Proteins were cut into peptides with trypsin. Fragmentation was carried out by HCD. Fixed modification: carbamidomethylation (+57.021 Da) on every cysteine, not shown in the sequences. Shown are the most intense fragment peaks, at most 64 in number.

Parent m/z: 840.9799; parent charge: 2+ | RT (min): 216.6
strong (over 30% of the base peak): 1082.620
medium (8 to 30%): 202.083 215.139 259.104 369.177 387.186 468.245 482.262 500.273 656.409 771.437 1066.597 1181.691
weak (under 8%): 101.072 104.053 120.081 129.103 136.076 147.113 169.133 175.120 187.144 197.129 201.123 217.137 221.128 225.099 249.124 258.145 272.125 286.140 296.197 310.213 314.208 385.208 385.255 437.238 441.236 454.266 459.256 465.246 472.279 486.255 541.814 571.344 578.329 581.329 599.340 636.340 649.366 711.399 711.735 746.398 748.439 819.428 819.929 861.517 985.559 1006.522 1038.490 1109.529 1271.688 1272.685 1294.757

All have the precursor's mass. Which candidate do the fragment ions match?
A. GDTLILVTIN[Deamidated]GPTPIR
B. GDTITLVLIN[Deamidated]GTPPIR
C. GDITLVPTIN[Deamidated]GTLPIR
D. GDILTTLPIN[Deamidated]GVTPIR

Answer: C
b and y ions matched: 6 for A, 4 for B, 12 for C and 5 for D.

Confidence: high, 99%
Fragment annotation:
mz,ion
175.12,y(1)
385.26,y(3)
656.41,y(6)
771.44,y(7)
985.56,y(9)
1082.62,y(10)
541.81,y(10)^2
1181.69,y(11)
286.14,b(3)
387.19,b(4)
500.27,b(5)
599.34,b(6)
369.18,b(4)-H2O
482.26,b(5)-H2O
581.33,b(6)-H2O
258.15,a(3)
472.28,a(5)
571.34,a(6)
169.13,int. VP-CO
187.14,int. IT-CO
197.13,int. VP
215.14,int. IT
296.20,int. TLV-H2O
310.21,int. LVP
314.21,int. TLV